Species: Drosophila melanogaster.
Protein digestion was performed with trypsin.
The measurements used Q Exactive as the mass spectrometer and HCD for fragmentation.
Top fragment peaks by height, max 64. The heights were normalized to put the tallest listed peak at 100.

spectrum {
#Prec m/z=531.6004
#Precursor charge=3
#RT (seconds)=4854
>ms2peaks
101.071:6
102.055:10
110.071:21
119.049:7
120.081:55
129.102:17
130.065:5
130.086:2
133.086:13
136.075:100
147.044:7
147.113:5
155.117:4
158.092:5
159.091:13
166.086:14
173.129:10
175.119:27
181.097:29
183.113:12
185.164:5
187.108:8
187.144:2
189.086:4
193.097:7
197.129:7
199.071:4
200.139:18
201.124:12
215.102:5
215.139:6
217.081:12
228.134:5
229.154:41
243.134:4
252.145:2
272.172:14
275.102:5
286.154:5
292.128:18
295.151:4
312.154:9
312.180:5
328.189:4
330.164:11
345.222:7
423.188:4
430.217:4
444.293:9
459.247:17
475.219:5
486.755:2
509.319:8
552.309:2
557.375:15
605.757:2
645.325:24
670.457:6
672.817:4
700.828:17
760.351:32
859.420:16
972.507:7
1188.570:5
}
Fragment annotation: 175.12 y1 +R | 312.18 y2 +H | 459.25 y3 +F | 645.33 y4 +W | 760.35 y5 +D | 859.42 y6 +V | 430.22 y6²⁺ | 972.51 y7 +L | 486.76 y7²⁺ | 1188.57 y9 +SE | 292.13 b2 +YQ | 158.09 y1-NH3 | 295.15 y2-NH3 | 275.10 b2-NH3 | 475.22 b4-NH3 | 700.83 b11-H2O²⁺ | 173.13 int(LS-CO) | 183.11 int(LS-H2O) | 187.11 int(VD-CO) | 189.09 int(SE-CO) | 199.07 int(SE-H2O) | 201.12 int(LS) | 215.10 int(VD) | 215.14 int(EL-CO) | 217.08 int(SE) | 243.13 int(EL) | 312.15 int(LSE-H2O) | 330.16 int(LSE) | 101.07 imm Q | 102.06 imm E | 110.07 imm H | 120.08 imm F | 136.08 imm Y | 159.09 imm W
Sequences that fit:
#1 YQLSELVDWFHR: 99%
Mods: none | Matched intensity: 65% | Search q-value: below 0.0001 | Measured neutral mass: 1591.779 Da | Order taken from the database: Y1-Q2, S4-E5